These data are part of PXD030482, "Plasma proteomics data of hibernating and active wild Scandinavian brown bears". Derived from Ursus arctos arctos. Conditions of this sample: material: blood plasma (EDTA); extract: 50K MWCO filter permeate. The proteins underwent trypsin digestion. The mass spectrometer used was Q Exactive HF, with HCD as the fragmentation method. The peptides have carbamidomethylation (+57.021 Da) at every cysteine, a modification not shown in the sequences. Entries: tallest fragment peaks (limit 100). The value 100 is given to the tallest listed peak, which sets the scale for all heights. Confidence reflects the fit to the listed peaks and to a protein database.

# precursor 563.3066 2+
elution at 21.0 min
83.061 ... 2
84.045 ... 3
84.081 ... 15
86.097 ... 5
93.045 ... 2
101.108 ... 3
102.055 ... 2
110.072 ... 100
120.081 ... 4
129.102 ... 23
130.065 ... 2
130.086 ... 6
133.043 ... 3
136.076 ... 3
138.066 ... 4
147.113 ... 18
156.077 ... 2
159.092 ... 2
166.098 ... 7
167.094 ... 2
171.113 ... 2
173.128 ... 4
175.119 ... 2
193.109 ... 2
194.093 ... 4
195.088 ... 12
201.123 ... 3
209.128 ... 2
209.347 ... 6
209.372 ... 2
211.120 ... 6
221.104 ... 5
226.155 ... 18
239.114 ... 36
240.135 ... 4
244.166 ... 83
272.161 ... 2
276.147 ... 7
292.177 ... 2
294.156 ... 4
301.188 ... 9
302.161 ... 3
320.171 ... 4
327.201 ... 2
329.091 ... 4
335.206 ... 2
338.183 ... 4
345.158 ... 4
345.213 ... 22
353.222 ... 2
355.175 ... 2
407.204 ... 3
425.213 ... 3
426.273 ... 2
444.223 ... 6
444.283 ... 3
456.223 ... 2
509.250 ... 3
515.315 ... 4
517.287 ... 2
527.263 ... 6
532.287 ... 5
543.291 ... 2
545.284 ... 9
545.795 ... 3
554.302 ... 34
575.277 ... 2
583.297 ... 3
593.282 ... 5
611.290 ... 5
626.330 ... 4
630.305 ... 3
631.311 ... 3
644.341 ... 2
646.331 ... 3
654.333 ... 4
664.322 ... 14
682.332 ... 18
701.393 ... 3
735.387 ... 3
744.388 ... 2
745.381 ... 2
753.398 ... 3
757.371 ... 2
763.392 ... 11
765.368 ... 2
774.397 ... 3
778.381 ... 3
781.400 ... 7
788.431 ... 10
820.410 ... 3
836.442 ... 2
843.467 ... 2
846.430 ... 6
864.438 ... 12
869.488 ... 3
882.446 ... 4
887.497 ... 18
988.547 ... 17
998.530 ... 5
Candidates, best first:
1. HTVSWAVTPK	0.99
Modified residues: none; Mass error: +0.7 ppm; Bond coverage: 9 of 9; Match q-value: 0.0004; Observed mass: 1124.599 Da; Order not shown by the fragments: none
Fragment matches: y_1 147.113, y_2 244.166, y_3 345.213, y_4 444.283, y_5 515.315, y_6 701.393, y_7 788.431, y_8 887.497, y_9 988.547, b_2 239.114, b_3 338.183, b_4 425.213, b_5 611.290, b_6 682.332, b_7 781.400, b_8 882.446, y_1-H2O 129.102, y_1-NH3 130.086, y_2-H2O 226.155, y_3-H2O 327.201, y_4-H2O 426.273, y_8-H2O 869.488, b_2-H2O 221.104, b_3-H2O 320.171, b_4-H2O 407.204, b_5-H2O 593.282, b_6-H2O 664.322, b_7-H2O 763.392, b_8-H2O 864.438, a_2 211.120, a_5 583.297, a_6 654.333, p-H2O^2 554.302, int(AV) 171.113, int(TV-CO) 173.128, int(TV) 201.123, int(AVT) 272.161, int(SWA) 345.158, int(VSWA) 444.223, immonium K-NH3 84.081, immonium K 101.108, immonium H 110.072, immonium W 159.092